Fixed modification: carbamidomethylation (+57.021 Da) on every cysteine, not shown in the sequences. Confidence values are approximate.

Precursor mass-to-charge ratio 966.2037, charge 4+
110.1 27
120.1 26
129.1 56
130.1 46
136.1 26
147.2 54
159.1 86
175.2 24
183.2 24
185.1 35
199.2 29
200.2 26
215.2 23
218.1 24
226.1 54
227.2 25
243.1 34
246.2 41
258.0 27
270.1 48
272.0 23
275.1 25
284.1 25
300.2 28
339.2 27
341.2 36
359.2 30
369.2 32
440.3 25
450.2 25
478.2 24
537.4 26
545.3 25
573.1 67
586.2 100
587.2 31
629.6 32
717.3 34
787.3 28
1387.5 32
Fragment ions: y1 = 147.2 | y2 = 218.1 | y6 = 586.2 | y7 = 717.3 | y7++ = 359.2 | b2 = 159.1 | b3 = 258.0 | b5 = 478.2 | b11++ = 537.4 | y1-H2O = 129.1 | y3-NH3 = 300.2 | a5 = 450.2 | H immonium = 110.1 | Y immonium = 136.1 | y6 M+1 = 587.2
Candidates:
1. TGVGYPQLSAVIECADAAHGLGGMIVSDGGCTMPGDVAK (possible, 60%)

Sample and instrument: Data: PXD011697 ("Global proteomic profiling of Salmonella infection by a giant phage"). Species: Salmonella phage SPN3US. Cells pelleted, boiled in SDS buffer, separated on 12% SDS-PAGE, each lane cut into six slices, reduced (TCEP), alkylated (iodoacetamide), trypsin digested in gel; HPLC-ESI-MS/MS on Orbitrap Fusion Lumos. Recorded for this sample: material: cells; medium: M9CA medium with glucose. The proteins had been digested by trypsin. Acquisition was done on Orbitrap Fusion Lumos. Fragments were measured at unit resolution, so match them within 0.5 m/z.